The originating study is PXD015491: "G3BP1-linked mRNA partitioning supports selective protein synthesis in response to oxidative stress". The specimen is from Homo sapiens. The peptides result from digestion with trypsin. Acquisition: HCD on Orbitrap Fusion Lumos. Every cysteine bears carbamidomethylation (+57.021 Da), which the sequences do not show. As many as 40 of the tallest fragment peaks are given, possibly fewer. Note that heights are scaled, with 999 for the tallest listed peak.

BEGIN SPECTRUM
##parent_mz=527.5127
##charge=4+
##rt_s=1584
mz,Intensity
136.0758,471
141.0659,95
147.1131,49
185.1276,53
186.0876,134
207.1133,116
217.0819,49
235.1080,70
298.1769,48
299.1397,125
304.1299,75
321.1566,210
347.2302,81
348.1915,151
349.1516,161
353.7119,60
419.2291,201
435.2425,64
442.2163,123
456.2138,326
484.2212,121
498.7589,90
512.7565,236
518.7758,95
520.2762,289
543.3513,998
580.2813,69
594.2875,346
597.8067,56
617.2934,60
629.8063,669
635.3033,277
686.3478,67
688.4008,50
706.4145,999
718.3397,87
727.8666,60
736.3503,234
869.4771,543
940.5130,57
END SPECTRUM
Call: R(+10.01)HEM(+15.99)PPHIYAITDTAYR(+10.01), 85%; else R(+10.01)H(+15.99)EMPPHIYAITDTAYR(+10.01), 5%; else R(+10.01)HEMPPH(+15.99)IYAITDTAYR(+10.01), 5%
Intensity explained: 47%
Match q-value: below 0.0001
Source protein: Myosin-9 (MYH9, P35579)
Location: 143-159
Organism: Homo sapiens
Observed mass: 2106.022 Da
Order taken from the database: R1-H7
Peak assignments, assuming the first: 629.8063: b10++, 136.0758: immonium Y, 594.2875: b9++, 456.2138: b7++, 520.2762: y4, 635.3033: y5, 512.7565: b8++, 736.3503: y6, 419.2291: y3, 348.1915: y2, 207.1133: internal-YA-CO, 718.3397: y6-H2O, 235.1080: internal-YA, 686.3478: b11++, 617.2934: y5-H2O, 727.8666: b12-H2O++, 185.1276: y1, 217.0819: internal-TD